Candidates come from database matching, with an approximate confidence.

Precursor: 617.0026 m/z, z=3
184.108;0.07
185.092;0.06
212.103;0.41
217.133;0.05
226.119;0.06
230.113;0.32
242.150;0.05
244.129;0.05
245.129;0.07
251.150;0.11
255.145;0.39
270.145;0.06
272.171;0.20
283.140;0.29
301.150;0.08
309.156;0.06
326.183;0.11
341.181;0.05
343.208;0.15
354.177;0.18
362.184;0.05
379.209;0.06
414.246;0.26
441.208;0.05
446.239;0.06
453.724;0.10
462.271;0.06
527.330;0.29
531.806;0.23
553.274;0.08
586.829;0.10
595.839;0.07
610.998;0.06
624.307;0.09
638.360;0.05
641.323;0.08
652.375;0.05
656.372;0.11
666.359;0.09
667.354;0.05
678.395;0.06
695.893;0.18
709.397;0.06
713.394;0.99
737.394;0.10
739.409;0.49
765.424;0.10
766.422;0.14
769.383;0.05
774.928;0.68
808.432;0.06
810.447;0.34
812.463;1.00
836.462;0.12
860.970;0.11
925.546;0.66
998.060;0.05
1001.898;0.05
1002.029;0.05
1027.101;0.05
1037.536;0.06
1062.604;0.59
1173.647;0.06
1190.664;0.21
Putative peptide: GATAASSLQHLVGELAAPR
Confidence: 99%
Theoretical neutral mass: 1847.9854 Da
Error: +0.3 ppm
Cleavages seen: 16 of 18
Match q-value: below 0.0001
Protein match: 6-phosphogluconate dehydrogenase, decarboxylating, putative (CT1874, Q8KBB5)
Precursor neutral mass: 1847.986 Da
What each peak is:
- 212.103: b3-H2O
- 226.119: internal-ATA-H2O
- 230.113: b3
- 242.150: internal-LQ
- 244.129: internal-ATA
- 251.150: internal-HL
- 255.145: y2-NH3
- 272.171: y2
- 283.140: b4-H2O
- 301.150: b4
- 326.183: y3-NH3
- 343.208: y3
- 354.177: b5-H2O
- 379.209: internal-LQH
- 414.246: y4
- 441.208: b6-H2O
- 453.724: b10-H2O++
- 527.330: y5
- 531.806: y10++
- 586.829: y11-H2O++
- 595.839: y11++
- 610.998: prec-H2O+++
- 638.360: y6-H2O
- 641.323: b8-H2O
- 652.375: y12++
- 656.372: y6
- 695.893: y13++
- 713.394: y7
- 739.409: y14++
- 766.422: y15-NH3++
- 769.383: b9-H2O
- 774.928: y15++
- 810.447: y16++
- 812.463: y8
- 860.970: y17++
- 925.546: y9
- 1037.536: b11
- 1062.604: y10
- 1173.647: y11-NH3
- 1190.664: y11

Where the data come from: The material is from Chlorobaculum tepidum TLS. Experimental condition: material: whole cell lysate; time: 40 hours post incubation. Proteins were cut into peptides with trypsin. Peptide fragmentation: HCD.